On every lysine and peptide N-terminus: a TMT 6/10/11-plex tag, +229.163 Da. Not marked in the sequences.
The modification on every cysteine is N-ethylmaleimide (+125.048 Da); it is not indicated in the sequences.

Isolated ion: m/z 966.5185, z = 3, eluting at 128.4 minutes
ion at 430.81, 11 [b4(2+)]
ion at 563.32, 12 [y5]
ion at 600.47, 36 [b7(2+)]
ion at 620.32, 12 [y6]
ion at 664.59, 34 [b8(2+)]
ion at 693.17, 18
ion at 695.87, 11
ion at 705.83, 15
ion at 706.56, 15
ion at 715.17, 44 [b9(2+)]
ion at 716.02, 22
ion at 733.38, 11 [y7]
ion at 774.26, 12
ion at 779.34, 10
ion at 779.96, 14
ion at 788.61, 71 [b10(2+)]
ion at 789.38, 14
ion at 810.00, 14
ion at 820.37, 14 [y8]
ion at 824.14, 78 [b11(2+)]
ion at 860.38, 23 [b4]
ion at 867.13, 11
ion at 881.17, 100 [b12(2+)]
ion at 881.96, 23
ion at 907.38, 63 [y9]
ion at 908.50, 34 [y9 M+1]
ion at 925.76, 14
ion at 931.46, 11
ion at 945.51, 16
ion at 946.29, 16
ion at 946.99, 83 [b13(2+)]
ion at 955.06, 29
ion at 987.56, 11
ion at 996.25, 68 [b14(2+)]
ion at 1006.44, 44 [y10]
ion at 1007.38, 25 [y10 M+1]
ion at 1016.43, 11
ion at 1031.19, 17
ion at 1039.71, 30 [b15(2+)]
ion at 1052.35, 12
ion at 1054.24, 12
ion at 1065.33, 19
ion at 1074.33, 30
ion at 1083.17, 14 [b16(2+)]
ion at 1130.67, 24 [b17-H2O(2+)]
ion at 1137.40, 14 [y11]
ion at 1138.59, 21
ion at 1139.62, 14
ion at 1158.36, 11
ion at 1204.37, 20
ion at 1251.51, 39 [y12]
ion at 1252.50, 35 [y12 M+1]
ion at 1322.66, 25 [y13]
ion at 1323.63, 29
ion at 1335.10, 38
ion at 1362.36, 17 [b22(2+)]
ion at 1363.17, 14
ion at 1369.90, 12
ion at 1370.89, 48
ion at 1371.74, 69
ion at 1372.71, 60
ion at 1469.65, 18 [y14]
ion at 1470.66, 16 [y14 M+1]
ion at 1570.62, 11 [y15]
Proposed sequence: GSEKPLEQTFANMVSSLGSGMIR
Reliability: confident
Competing matches: none close
Modifications: only the fixed ones
Molecular formula: C119[13C]8H211N31[15N]2O39S2
Monoisotopic mass: 2896.5192 Da
Explained intensity: 59%
Bonds covered: 14 of 22
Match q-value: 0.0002
From protein: Phosphatidylinositol-3-phosphatase SAC1 (Sacm1l, Q9EP69)
Organism: Mus musculus
Order not shown by the fragments: G1-K4, P5-E7, S19-I22

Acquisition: Derived from Mus musculus. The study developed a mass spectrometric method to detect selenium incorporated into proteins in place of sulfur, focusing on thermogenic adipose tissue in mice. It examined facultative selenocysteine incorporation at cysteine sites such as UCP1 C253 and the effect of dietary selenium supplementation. The sample was digested using trypsin. How were the spectra acquired? On LTQ Orbitrap Velos, using CID. Fragment masses are of low resolution, good to about 0.5 m/z.